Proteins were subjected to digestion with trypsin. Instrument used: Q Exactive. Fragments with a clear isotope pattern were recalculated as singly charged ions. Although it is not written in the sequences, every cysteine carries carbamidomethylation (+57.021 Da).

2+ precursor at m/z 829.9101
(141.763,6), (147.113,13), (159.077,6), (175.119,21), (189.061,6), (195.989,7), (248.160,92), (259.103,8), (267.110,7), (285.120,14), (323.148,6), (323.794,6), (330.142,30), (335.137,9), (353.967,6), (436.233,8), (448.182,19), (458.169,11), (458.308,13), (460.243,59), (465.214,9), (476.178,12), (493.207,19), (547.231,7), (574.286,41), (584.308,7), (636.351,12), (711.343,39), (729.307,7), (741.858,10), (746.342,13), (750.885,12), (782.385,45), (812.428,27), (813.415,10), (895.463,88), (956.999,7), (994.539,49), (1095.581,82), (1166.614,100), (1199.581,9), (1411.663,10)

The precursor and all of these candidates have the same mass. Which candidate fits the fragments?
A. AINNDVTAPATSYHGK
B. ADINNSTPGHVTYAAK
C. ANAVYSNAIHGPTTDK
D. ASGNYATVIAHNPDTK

D fits best. Matching b and y ions: 1 for A, 1 for B, 1 for C and 16 for D.

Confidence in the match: confident, 99%
Fragment annotation:
  147.113 y1
  248.160 y2
  460.243 y4
  574.286 y5
  711.343 y6
  782.385 y7
  895.463 y8
  994.539 y9
  1095.581 y10
  1166.614 y11
  750.885 y14^2
  159.077 b2
  330.142 b4
  493.207 b5
  1199.581 b12
  1411.663 b14
  476.178 b5-NH3
  746.342 b8-H2O
  259.103 internal SGN
  323.148 internal AHN
  335.137 internal GNY
  436.233 internal IAHN